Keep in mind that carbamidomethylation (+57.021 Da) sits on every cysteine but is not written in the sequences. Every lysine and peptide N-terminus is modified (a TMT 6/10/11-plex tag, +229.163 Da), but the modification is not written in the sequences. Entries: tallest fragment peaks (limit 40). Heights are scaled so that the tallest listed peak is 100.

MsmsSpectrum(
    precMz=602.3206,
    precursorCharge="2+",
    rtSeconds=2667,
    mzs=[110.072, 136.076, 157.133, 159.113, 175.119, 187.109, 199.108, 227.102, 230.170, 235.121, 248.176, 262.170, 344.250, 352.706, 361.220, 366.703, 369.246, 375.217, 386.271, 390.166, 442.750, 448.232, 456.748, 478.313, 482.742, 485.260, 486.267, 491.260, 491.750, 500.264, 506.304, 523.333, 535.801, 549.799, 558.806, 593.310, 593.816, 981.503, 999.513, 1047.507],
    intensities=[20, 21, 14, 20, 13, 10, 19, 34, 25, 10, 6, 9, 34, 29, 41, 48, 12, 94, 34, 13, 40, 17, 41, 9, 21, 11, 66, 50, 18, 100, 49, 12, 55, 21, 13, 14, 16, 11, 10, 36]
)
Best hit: RHPEYSVS, probability 0.98
PTMs: only the fixed ones
Calculated mass: 1202.6247 Da
Intensity explained: 62%
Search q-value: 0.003
From protein: Albumin (ALB, P49064)
Position in protein: 361-368
What each peak is: 386.271 b1; 523.333 b2; 375.217 b4²⁺; 456.748 b5²⁺; 999.513 b6; 500.264 b6²⁺; 549.799 b7²⁺; 187.109 y2-H2O; 506.304 b2-NH3; 366.703 b4-NH3²⁺; 448.232 b5-NH3²⁺; 981.503 b6-H2O; 491.260 b6-H2O²⁺; 491.750 b6-NH3²⁺; 593.310 p-H2O²⁺; 199.108 internal PE-CO; 227.102 internal PE; 235.121 internal HP; 390.166 internal PEY; 110.072 immonium H; 136.076 immonium Y; 230.170 tag ion; 593.816 p-H2O²⁺ isotope

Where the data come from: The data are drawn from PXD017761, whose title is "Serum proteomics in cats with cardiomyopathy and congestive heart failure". The sample under study is from Felis catus. Serum proteins reduced (DTT), alkylated (IAA), acetone-precipitated, trypsin-digested, TMT sixplex labelled with pooled internal standard (126); nanoLC C18 120 min gradient on Q Exactive Plus, positive DDA Top8, HCD. Sample conditions: material: serum. Digestion: trypsin.